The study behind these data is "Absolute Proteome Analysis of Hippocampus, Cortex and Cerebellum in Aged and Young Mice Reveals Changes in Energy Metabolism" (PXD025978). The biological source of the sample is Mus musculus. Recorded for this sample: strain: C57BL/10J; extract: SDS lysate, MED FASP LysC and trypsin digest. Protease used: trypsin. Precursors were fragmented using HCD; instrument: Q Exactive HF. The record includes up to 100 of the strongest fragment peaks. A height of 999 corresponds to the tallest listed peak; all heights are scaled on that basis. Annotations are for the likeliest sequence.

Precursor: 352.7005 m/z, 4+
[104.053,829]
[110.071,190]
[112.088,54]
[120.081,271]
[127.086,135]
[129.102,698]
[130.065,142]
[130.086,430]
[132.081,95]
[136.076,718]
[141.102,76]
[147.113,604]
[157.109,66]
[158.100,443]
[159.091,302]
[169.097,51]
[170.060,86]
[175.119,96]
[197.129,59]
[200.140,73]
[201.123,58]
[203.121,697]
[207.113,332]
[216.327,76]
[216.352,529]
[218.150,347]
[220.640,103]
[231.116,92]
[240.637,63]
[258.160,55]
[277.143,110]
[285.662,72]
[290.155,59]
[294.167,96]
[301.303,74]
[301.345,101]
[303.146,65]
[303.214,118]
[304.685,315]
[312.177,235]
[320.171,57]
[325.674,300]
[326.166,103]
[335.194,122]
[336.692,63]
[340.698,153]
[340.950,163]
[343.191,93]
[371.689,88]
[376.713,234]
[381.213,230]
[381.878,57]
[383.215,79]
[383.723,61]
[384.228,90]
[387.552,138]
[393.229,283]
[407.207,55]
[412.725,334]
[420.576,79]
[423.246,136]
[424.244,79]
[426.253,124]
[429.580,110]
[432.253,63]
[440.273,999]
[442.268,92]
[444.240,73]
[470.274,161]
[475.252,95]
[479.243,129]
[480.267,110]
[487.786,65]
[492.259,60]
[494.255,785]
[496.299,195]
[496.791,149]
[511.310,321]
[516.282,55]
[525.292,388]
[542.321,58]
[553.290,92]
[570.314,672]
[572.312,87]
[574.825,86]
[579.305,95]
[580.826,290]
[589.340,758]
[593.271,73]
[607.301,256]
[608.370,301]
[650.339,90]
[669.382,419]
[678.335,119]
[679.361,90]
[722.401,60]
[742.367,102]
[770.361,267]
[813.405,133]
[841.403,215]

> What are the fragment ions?
y1 +K (147.113), y2 +R (303.214), y3 +H (440.273), y3²⁺ (220.640), y4 +A (511.310), y5²⁺ +P (304.685), y6 +N (722.401), y8²⁺ +RI (496.299), y9²⁺ +W (589.340), y9³⁺ (393.229), y10³⁺ +V (426.253), b2 +MV (231.116), b9²⁺ (553.290), y1-H2O (129.102), y1-NH3 (130.086), y3-NH3 (423.246), y8-NH3²⁺ (487.786), y9-NH3²⁺ (580.826), a2 (203.121), internal WRIN (570.314), imm(M) (104.053), imm(H) (110.071), imm(R-NH3) (112.088), imm(W) (159.091)

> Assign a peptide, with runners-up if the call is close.
- MVWRINPAHRK	secure, 99%

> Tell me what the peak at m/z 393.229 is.
The peak at m/z 393.229 is the ion y9³⁺, which here means the last 9 residues (WRINPAHRK), charge 3+.